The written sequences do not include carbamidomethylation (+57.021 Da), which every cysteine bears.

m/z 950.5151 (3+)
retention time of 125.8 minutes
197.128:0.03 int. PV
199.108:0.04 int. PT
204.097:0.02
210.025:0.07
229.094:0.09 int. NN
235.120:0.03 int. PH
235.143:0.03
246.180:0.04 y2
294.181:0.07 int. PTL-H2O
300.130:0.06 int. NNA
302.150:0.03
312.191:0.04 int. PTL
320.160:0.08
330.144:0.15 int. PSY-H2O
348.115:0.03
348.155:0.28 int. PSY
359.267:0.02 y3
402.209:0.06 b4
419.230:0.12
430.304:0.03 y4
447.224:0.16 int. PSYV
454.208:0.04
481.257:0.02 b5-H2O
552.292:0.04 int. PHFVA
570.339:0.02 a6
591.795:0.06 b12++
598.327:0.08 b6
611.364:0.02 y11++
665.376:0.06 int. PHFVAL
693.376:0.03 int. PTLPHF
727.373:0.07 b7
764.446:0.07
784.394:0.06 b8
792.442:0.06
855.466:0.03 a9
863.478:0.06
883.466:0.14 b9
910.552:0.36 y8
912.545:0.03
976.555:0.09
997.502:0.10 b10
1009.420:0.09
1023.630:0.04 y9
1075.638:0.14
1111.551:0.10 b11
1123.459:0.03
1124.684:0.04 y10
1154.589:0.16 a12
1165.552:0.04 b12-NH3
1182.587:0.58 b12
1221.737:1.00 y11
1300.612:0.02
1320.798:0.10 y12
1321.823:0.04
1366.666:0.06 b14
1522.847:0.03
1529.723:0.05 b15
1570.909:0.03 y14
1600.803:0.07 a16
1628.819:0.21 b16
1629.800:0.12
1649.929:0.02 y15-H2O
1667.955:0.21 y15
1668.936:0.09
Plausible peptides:
1) SSARPVEGVNNAPSYVPTLPHFVALVK	very high
Chemical formula: C130H205N35O37
Calculated mass: 2848.5236 Da
Precursor mass error: -0.0 ppm
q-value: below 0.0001
Protein match: Mitochondrial RNA binding complex 1 subunit (LtaPh_3327400, A0A640KWS6)
Position in protein: 686-712
Order not fixed by the main ion series: S1-R4, P5-V6, P20-V23, V26-K27

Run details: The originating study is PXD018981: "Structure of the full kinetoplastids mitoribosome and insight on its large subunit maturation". Organisms in this study: Leishmania tarentolae and Trypanosoma cruzi cruzi. Digestion of the proteins employed trypsin. How were the spectra acquired? On Q Exactive, using HCD.